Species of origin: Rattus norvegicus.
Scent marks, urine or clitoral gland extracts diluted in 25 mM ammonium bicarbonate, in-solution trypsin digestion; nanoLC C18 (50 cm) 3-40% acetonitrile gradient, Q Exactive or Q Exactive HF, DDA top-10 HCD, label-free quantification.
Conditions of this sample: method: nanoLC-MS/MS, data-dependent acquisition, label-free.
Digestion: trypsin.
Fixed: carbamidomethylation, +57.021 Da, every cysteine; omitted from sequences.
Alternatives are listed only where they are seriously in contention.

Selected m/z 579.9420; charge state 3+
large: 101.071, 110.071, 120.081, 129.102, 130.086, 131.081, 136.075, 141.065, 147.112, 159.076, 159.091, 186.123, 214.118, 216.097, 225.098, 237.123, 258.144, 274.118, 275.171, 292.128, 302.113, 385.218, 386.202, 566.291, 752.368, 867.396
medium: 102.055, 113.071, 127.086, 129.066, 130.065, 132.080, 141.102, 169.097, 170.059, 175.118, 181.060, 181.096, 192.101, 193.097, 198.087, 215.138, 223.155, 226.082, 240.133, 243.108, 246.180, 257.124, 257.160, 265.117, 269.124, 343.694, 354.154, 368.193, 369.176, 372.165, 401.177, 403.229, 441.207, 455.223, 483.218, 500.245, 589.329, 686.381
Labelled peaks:
101.07  Q immonium
129.10  y1-H2O
130.09  y1-NH3
131.08  a2
136.08  Y immonium
141.07  b2-H2O
147.11  y1
159.08  b2
159.09  W immonium
257.16  y2-H2O
258.14  y2-NH3
269.12  b3-H2O
275.17  y2
385.22  y3-H2O
386.20  y3-NH3
401.18  b4
403.23  y3
483.22  b5-NH3
500.25  b5
566.29  y4
752.37  y5
867.40  y6
Suggested sequence: ASQNVGTNVDWYQQK
Confidence: confident
Elemental formula: C75H112N22O26
Theoretical neutral mass: 1736.8118 Da
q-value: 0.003
Species: Rattus norvegicus